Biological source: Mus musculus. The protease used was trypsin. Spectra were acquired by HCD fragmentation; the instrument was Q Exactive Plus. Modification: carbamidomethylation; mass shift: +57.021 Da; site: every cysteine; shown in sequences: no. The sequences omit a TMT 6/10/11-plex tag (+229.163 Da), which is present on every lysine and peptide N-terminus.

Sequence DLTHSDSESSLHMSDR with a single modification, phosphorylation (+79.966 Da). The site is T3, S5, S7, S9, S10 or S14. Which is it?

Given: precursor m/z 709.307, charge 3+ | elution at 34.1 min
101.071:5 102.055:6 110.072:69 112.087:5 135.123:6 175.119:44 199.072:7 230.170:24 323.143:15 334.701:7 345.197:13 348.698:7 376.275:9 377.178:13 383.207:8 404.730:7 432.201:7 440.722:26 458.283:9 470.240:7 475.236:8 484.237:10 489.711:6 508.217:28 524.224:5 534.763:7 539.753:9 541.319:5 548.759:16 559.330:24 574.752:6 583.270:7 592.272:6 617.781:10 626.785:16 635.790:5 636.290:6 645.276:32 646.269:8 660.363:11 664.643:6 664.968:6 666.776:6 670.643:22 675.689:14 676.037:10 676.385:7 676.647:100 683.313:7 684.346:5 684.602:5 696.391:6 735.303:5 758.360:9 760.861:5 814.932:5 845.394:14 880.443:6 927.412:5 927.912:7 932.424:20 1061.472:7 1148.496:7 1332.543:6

The modification must be on S5, not on T3, to fit b4²⁺ at 348.698, b3 at 559.330 and b4 at 696.391. Fits S5, not S7: b5²⁺ at 432.201, b6²⁺ at 489.711 and y10 at 1148.496. Putting the modification on S5 matches b5²⁺ at 432.201, y8 at 932.424 and y10 at 1148.496; putting it on S9 does not. The peptide is DLTHS(ph)DSESSLHMSDR; the site is S5.

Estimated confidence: 0.99
Labelled peaks: 102.055 [Imm-E] | 110.072 [Imm-H] | 112.087 [Imm-R-NH3] | 175.119 [y1] | 230.170 [tag ion] | 323.143 [y5²⁺] | 345.197 [b1] | 348.698 [b4²⁺] | 377.178 [y3] | 383.207 [b5-H3PO4²⁺] | 432.201 [b5²⁺] | 440.722 [b6-H3PO4²⁺] | 458.283 [b2] | 484.237 [b7-H3PO4²⁺] | 489.711 [b6²⁺] | 508.217 [y4] | 524.224 [b7-H2O²⁺] | 541.319 [b3-H2O] | 548.759 [b8-H3PO4²⁺] | 559.330 [b3] | 574.752 [y10²⁺] | 592.272 [b9-H3PO4²⁺] | 635.790 [b10-H3PO4²⁺] | 636.290 [b10-H3PO4²⁺ M+1] | 645.276 [y5] | 666.776 [y12-H3PO4²⁺] | 676.647 [precursor-H3PO4³⁺] | 696.391 [b4] | 735.303 [y13-H3PO4²⁺] | 758.360 [y6] | 760.861 [b12-H3PO4²⁺] | 845.394 [y7] | 880.443 [b6-H3PO4] | 927.412 [b15-H3PO4²⁺] | 927.912 [b15-H3PO4²⁺ M+1] | 932.424 [y8] | 1061.472 [y9] | 1148.496 [y10] | 1332.543 [y12-H3PO4]